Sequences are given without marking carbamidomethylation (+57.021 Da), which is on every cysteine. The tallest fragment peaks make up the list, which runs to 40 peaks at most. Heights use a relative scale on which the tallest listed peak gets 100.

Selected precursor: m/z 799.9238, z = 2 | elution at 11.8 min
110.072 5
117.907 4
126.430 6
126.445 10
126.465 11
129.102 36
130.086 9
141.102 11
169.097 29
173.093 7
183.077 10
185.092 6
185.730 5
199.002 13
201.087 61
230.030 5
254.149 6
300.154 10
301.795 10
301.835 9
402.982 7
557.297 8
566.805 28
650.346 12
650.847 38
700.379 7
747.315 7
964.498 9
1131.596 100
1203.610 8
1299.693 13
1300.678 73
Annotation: 1131.596 = y11; 1299.693 = y13; 650.346 = y13 2+; 201.087 = b2; 300.154 = b3; 129.102 = y1-H2O; 130.086 = y1-NH3; 557.297 = y11-H2O 2+; 183.077 = b2-H2O; 173.093 = a2
Plausible peptides:
1. EAVPAPATTQAGETKK	tentative
Precursor neutral mass: 1597.833 Da

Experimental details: Sample: Sordaria macrospora. Sample details: strain: R19027 (wild type); genotype: wild type; genome: PRJNA391581; material: mycelium; time: 7 days; medium: BMM liquid medium; method: trypsin digestion, pH 8. The proteins underwent trypsin digestion.